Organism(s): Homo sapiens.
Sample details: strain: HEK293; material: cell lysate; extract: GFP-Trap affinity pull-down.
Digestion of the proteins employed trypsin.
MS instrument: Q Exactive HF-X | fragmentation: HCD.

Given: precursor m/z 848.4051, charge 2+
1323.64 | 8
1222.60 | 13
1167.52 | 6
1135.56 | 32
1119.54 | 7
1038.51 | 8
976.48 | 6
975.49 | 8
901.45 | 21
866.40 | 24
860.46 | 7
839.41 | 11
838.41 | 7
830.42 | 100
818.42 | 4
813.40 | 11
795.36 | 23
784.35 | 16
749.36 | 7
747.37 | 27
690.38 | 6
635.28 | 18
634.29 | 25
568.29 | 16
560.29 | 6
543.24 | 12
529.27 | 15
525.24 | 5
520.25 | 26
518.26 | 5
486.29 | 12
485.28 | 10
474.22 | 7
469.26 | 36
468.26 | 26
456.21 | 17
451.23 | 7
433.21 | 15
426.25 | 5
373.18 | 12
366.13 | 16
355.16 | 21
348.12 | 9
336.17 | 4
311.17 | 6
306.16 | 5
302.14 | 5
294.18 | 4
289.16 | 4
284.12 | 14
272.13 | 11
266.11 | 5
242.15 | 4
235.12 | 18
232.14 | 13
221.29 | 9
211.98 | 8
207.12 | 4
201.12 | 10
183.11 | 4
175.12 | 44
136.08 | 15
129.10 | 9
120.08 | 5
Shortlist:
1) (ac)-ATSATSPHAPGFPAEGR | 0.99
Modifications: acetylation on the N-terminus; Chemical formula: C73H110N22O25; Calculated mass: 1694.8012 Da; Share of listed intensity explained: 54%; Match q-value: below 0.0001; Neutral mass: 1694.796 Da; Order not fixed by the main ion series: A1-S3, P10-F12, P13-E15
Assigned peaks:
1323.64 | 8 y13
1222.60 | 13 y12
1167.52 | 6 b12
1135.56 | 32 y11
1119.54 | 7 ?
1038.51 | 8 y10
976.48 | 6 ?
975.49 | 8 ?
901.45 | 21 y9
866.40 | 24 b9
860.46 | 7 ?
839.41 | 11 prec-H2O^2+
838.41 | 7 a9
830.42 | 100 y8
818.42 | 4 ?
813.40 | 11 y8-NH3
795.36 | 23 b8
784.35 | 16 ?
749.36 | 7 ?
747.37 | 27 ?
690.38 | 6 ?
635.28 | 18 ?
634.29 | 25 ?
568.29 | 16 y11^2+
560.29 | 6 ?
543.24 | 12 b6-H2O
529.27 | 15 y5
525.24 | 5 ?
520.25 | 26 ?
518.26 | 5 ?
486.29 | 12 ?
485.28 | 10 ?
474.22 | 7 b5
469.26 | 36 ?
468.26 | 26 ?
456.21 | 17 b5-H2O
451.23 | 7 y9^2+
433.21 | 15 ?
426.25 | 5 ?
373.18 | 12 b4
366.13 | 16 ?
355.16 | 21 b4-H2O
348.12 | 9 ?
336.17 | 4 ?
311.17 | 6 ?
306.16 | 5 ?
302.14 | 5 b3
294.18 | 4 ?
289.16 | 4 ?
284.12 | 14 b3-H2O
272.13 | 11 ?
266.11 | 5 ?
242.15 | 4 ?
235.12 | 18 int. PH
232.14 | 13 y2
221.29 | 9 ?
211.98 | 8 ?
207.12 | 4 int. PH-CO
201.12 | 10 ?
183.11 | 4 ?
175.12 | 44 y1
136.08 | 15 ?
129.10 | 9 ?
120.08 | 5 imm(F)